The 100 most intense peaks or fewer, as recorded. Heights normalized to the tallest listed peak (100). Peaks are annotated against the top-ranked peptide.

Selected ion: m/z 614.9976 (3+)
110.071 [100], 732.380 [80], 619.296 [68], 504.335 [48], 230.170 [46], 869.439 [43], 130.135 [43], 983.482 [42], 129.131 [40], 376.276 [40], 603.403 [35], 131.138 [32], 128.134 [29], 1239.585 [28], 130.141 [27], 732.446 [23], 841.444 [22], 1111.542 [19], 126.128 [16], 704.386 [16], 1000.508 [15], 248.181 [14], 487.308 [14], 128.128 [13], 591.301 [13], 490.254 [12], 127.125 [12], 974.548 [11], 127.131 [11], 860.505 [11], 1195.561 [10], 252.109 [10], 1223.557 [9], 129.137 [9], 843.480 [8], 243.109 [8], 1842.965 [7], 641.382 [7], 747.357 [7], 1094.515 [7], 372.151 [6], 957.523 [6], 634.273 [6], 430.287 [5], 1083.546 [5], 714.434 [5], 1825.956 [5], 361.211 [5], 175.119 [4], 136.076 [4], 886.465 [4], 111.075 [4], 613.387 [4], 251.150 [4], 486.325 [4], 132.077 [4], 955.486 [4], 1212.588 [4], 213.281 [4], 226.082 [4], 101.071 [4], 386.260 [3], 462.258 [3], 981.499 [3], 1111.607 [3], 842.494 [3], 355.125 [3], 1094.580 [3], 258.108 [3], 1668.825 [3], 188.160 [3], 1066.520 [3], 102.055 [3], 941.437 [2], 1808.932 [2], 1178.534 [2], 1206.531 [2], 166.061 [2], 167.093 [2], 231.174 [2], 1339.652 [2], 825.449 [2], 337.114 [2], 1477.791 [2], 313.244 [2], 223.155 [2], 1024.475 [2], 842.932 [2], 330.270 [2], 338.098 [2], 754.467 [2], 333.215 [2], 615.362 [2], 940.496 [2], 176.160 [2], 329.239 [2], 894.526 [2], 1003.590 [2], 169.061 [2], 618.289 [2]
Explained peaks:
376.276,y1
504.335,y2
603.403,y3
732.446,y4
860.505,y5
974.548,y6
1111.607,y7
361.211,b1
490.254,b2
619.296,b3
732.380,b4
869.439,b5
983.482,b6
1111.542,b7
1339.652,b9
486.325,y2-H2O
487.308,y2-NH3
714.434,y4-H2O
842.494,y5-H2O
843.480,y5-NH3
957.523,y6-NH3
1094.580,y7-NH3
1094.515,b7-NH3
1223.557,b8-NH3
333.215,a1
462.258,a2
591.301,a3
704.386,a4
841.444,a5
955.486,a6
1083.546,a7
223.155,int(LH-CO)
243.109,int(NQ)
251.150,int(LH)
252.109,int(HN)
258.108,int(QE)
372.151,int(NQE)
101.071,immonium Q
102.055,immonium E
110.071,immonium H
230.170,whole tag
126.128,reporter ion
127.125,reporter ion
127.131,reporter ion
128.128,reporter ion
128.134,reporter ion
129.131,reporter ion
129.137,reporter ion
130.135,reporter ion
130.141,reporter ion
131.138,reporter ion
111.075,immonium H 13C
231.174,whole tag 13C
Leading candidate: (+229.16)-MEELHNQEVQK(+229.16)
Certainty: 99%
Competing matches: n/a
PTMs: a TMT 6/10/11-plex tag on the N-terminus and a TMT 6/10/11-plex tag on K11
Chemical formula: C73[13C]8H133N19[15N]2O25S
Monoisotopic mass: 1841.9711 Da
Error: -0.1 ppm
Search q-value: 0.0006
Species: Homo sapiens
Observed mass: 1841.971 Da
Order not fixed by the main ion series: none

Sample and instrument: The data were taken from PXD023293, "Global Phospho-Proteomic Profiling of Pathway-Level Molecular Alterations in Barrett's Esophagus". Sample origin: Homo sapiens. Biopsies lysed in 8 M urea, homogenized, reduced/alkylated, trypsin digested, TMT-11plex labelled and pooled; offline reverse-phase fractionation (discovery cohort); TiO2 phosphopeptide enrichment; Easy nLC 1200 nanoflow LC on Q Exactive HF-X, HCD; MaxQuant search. Recorded for this sample: material: esophageal biopsy; multiplexed: Barrett's esophagus, paired adjacent normal and non-Barrett's control biopsies. Digestion: trypsin. Run on Q Exactive HF-X. Multiply charged fragments may be listed at their singly charged m/z, since the data were charge-deconvoluted.